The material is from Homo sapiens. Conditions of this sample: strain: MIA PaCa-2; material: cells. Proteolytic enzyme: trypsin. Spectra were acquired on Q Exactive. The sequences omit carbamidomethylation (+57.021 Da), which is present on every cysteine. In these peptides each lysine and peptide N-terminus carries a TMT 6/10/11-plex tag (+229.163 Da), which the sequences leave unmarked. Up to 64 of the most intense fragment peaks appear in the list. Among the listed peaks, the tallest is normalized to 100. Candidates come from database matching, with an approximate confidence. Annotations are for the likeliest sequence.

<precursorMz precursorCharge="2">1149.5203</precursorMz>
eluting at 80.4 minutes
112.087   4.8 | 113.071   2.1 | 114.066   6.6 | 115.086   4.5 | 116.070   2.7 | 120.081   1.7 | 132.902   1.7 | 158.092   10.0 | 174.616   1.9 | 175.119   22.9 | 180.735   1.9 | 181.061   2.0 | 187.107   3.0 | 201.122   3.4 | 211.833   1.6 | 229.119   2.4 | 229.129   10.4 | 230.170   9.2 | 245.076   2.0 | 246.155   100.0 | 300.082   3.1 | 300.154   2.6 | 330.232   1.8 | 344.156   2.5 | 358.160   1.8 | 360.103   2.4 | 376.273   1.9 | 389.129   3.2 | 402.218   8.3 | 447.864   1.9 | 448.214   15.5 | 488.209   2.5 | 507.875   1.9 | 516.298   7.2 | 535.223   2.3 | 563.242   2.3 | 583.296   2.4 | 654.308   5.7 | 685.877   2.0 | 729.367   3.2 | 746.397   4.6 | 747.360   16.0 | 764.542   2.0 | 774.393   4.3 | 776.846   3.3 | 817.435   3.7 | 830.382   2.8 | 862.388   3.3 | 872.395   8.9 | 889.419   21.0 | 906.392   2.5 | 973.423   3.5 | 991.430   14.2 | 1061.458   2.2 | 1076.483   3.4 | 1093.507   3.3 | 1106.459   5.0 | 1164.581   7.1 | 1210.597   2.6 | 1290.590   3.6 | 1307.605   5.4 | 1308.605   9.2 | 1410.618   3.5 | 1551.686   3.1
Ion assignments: y2 at 246.155 | y1 at 175.119 | b6 at 889.419 | y7 at 747.360 | y4 at 448.214 | y9 at 991.430 | y2-NH3 at 229.129 | y1-NH3 at 158.092 | tag ion at 230.170 | b6-NH3 at 872.395 | b2 at 402.218 | b10++ at 654.308 | b10 at 1307.605 | y10 at 1106.459 | immonium R-NH3 at 112.087 | a5 at 746.397 | b5 at 774.393 | y9-H2O at 973.423 | b8-NH3 at 1076.483 | int(DL-CO) at 201.122 | b8 at 1093.507 | y8 at 862.388 | int(ADSD) at 389.129 | b12 at 1551.686 | int(DLA) at 300.154 | y3-NH3 at 344.156 | int(DRSE) at 488.209 | int(N[Deamidated]ED) at 360.103 | int(DL) at 229.119 | y5 at 563.242 | int(ED) at 245.076 | int(EDL) at 358.160 | immonium F at 120.081
Hits: {"GDRSEDFGVN[Deamidated]EDLADSDAR": "almost certain"}
PTMs: deamidation on N10
Calculated monoisotopic mass: 2297.0247 Da
Matched intensity: 76%
Protein match: Annexin A1 (ANXA1, P04083)
Location: 186-204
Taxon: Homo sapiens
Neutral mass: 2297.026 Da
Order taken from the database: G1-D2, R3-E5, F7-G8, L13-A14, S16-D17